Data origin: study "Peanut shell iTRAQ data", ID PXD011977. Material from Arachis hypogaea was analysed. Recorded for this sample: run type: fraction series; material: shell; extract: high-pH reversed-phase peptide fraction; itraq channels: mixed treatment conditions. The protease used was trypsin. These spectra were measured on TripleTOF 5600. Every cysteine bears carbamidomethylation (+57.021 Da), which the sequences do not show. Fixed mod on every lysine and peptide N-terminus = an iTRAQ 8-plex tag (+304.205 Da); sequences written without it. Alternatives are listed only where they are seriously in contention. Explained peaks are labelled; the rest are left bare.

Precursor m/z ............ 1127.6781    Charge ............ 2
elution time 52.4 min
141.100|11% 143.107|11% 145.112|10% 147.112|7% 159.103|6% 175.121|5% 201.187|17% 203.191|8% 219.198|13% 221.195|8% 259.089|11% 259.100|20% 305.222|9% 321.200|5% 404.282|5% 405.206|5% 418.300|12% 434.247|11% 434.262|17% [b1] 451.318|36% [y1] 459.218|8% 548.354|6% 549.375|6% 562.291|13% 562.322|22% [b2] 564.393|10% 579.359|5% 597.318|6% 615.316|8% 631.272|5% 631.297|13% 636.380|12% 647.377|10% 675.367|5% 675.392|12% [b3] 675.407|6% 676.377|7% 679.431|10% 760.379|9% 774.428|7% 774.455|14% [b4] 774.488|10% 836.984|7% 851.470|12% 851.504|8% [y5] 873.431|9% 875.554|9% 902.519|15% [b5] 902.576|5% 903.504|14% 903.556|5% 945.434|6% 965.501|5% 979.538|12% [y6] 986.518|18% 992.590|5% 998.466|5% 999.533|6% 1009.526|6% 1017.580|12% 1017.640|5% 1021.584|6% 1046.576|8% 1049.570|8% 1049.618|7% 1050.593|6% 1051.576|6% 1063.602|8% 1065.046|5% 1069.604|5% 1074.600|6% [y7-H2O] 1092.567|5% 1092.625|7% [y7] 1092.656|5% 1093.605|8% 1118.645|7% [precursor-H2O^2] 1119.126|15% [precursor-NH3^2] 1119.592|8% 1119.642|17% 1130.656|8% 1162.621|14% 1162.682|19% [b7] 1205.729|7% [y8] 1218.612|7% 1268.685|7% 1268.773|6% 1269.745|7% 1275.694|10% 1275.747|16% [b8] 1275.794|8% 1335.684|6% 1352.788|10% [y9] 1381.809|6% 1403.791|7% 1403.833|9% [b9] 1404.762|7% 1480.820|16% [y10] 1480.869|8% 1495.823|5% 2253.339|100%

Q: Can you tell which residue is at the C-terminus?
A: Lysine, K.

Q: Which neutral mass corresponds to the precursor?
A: Using (m/z − 1.00728) × 2, the mass is 2253.342 Da.

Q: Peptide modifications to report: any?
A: Negative.

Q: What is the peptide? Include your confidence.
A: EQIVQFILQNTGQK
Match confidence: 0.99
Lower-ranked matches: nothing close